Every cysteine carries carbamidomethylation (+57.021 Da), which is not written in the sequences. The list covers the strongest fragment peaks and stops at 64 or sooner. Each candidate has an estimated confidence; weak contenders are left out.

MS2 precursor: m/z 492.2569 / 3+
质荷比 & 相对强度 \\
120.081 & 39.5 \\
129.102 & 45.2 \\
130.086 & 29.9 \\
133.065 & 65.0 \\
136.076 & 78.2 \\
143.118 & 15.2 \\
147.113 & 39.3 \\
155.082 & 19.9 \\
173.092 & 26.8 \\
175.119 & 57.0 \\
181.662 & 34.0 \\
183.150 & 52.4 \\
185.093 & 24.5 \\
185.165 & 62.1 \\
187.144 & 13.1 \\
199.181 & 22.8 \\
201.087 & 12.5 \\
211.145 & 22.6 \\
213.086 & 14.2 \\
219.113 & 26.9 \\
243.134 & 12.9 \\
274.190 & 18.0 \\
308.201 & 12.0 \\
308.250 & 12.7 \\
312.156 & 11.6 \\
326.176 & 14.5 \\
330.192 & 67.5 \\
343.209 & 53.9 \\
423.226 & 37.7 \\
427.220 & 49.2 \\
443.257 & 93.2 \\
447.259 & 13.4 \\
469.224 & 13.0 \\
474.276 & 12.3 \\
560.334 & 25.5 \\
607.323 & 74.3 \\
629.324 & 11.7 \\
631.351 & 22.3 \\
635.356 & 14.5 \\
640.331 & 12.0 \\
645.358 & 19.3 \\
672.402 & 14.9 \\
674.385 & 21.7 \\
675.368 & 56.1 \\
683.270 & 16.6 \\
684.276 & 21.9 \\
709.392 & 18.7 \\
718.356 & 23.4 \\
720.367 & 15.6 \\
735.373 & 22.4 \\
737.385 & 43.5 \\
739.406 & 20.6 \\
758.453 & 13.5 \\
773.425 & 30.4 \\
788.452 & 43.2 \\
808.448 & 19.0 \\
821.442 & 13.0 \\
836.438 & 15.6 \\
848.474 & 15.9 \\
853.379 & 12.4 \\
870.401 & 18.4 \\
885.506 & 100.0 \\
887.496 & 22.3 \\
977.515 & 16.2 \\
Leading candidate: AEPSIEIQYTPAR, 0.99
PTMs: none
Formula: C65H103N17O22
Calculated mass: 1473.7464 Da
Explained intensity: 24%
Backbone bonds with an ion: 7 of 12
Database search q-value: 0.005
From protein: Aconitate hydratase A (acn, O53166)
Residues: 71-83
Observed mass: 1473.749 Da
Residues whose order the peaks leave open: A1-E2, P3-I5, Y9-T10, P11-A12
Annotation:
| m/z | ion |
|---|---|
| 136.076 | immonium Y |
| 173.092 | a2 |
| 175.119 | y1 |
| 201.087 | b2 |
| 326.176 | y3-NH3 |
| 343.209 | y3 |
| 427.220 | internal EPSI |
| 607.323 | y5 |
| 629.324 | y11-NH3^2 |
| 718.356 | y6-NH3 |
| 735.373 | y6 |
| 848.474 | y7 |
| 977.515 | y8 |

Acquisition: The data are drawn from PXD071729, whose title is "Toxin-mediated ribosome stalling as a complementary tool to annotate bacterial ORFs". Organism of origin: Mycobacterium tuberculosis H37Rv. The proteins had been digested by trypsin. Data acquired on Orbitrap Eclipse.